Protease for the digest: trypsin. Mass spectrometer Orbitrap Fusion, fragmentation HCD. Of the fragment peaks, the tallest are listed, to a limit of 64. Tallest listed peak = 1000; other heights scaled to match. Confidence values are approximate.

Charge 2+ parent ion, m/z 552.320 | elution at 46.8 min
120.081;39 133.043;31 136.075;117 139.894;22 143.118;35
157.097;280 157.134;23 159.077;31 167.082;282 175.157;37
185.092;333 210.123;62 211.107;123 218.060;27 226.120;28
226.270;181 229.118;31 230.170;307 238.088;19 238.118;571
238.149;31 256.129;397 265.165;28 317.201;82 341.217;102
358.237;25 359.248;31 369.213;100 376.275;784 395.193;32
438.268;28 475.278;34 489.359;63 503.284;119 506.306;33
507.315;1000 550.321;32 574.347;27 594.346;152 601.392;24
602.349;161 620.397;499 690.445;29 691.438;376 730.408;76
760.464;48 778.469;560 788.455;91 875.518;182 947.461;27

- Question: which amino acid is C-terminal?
  Lysine (K)

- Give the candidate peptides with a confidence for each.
  [+42.0106]-SVPSALMK[+229.1629]
Assignment confidence: very strong

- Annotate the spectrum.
  507.32 (y2) | 376.28 (y1) | 238.12 (internal PSA-H2O) | 778.47 (y5) | 620.40 (y3) | 256.13 (internal PSA) | 691.44 (y4) | 185.09 (internal PS) | 230.17 (intact tag) | 167.08 (internal PS-H2O) | 157.10 (internal PS-CO) | 875.52 (y6) | 211.11 (b2-H2O) | 369.21 (internal PSAL) | 760.46 (y5-H2O) | 395.19 (b4-H2O) | 359.25 (y1-NH3) | 159.08 (internal SA) | 229.12 (b2) | 438.27 (y6++)

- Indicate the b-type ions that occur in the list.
  b2.

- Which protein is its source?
  Microfibrillar-associated protein 1 (MFAP1, P55081), residues 2 to 9.

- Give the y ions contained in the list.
  y1, y2, y3, y4, y5 and y6.

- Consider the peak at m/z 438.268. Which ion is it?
  Assignment for m/z 438.268: y6++, i.e. the last 6 residues (PSALMK), charge 2+.